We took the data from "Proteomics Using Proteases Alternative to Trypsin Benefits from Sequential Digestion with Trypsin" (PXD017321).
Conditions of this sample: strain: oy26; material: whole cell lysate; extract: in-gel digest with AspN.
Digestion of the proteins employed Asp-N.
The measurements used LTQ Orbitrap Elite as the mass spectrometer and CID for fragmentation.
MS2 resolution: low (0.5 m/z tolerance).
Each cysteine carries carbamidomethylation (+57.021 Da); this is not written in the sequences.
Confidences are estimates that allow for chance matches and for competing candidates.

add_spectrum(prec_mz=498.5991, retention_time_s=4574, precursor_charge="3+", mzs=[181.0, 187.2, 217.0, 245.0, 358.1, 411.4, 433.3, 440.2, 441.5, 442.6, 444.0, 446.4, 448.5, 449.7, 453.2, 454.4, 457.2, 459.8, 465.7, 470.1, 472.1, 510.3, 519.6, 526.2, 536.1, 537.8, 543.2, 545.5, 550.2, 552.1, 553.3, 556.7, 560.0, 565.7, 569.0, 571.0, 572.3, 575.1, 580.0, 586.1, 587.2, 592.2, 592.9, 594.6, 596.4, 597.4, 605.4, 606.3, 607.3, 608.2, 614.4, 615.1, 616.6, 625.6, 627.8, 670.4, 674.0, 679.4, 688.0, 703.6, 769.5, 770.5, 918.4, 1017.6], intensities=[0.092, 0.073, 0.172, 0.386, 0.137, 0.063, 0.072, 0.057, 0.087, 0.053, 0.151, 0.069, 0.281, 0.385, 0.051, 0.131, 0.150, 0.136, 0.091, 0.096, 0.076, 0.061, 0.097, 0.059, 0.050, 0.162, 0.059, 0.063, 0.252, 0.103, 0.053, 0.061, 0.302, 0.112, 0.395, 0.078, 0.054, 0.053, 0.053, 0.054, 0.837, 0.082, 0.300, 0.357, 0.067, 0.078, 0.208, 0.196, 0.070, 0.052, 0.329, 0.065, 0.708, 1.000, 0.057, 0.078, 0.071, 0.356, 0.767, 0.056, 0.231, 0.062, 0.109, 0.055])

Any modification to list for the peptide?
No, nothing to report.

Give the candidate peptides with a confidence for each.
#1 DEIVKALKENSFT 99%

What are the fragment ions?
597.4: y5
519.6: y9²⁺
569.0: y10²⁺
625.6: y11²⁺
245.0: b2
358.1: b3
457.2: b4
769.5: b7
449.7: b8²⁺
571.0: b10²⁺
614.4: b11²⁺
688.0: b12²⁺
605.4: b11-H2O²⁺
217.0: a2
770.5: b7 M+1

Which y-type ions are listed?
y5, y9, y10 and y11.

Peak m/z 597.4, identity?
m/z 597.4 corresponds to y5, i.e. the last 5 residues (ENSFT), charge 1+.